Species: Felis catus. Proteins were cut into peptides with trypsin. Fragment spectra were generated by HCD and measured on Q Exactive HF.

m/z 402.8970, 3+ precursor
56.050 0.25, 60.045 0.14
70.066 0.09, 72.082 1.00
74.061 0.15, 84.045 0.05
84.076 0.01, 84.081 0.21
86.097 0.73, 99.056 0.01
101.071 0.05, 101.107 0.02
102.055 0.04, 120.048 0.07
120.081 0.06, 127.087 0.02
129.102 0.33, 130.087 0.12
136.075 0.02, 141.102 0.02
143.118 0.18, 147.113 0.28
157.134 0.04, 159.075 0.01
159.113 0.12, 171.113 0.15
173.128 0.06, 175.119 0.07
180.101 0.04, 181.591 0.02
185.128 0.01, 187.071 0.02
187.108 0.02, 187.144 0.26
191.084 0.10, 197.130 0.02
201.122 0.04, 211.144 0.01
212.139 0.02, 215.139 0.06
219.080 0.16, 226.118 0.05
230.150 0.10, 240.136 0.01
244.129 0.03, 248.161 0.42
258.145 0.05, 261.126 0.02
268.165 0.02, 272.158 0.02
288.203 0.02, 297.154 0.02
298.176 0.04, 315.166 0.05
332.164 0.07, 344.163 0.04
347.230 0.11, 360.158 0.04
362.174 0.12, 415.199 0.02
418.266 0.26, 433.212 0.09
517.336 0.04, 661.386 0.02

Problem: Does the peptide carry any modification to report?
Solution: Yes - oxidation on M3.

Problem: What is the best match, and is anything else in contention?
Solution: TLM[Oxidation]ALGSVAVTK [99%]

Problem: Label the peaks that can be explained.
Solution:
ion	m/z
imm(V)	72.082
imm(L/I)	86.097
y_2	248.161
y_1-H2O	129.102
y_1	147.113
a_2	187.144
y_4	418.266
imm(K-NH3)	84.081
LG-CO internal	143.118
M[Oxidation]A internal	219.080
LG internal	171.113
y_1++	74.061
imm(S)	60.045
y_1-NH3	130.087
b_3	362.174
SV-CO internal	159.113
y_3	347.230
y_2-H2O	230.150
M[Oxidation]A-CO internal	191.084
b_4	433.212
LM[Oxidation]A internal	332.164
b_2	215.139
LGS internal	258.145
GSVA internal	315.166
GSV-H2O internal	226.118
y_4-NH3++	201.122
y_5	517.336
b_3-CH4SO	298.176
b_3-H2O	344.163
AL-CO internal	157.134
GSV internal	244.129
b_2-H2O	197.130
SV internal	187.108
imm(K)	101.107
LM[Oxidation] internal	261.126
b_4-H2O	415.199
y_7	661.386
AVT internal	272.158
LGS-H2O internal	240.136
AL internal	185.128

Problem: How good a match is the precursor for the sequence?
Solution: Referenced to the computed m/z of 402.8969, the error is +0.2 ppm.

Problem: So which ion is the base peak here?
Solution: That's imm(V) at m/z 72.082, in other words the immonium ion of valine.

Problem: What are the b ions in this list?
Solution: b2, b3 and b4.

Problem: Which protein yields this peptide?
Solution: Transgelin (TAGLN3, A0ABI7XER0), residues 128 to 139.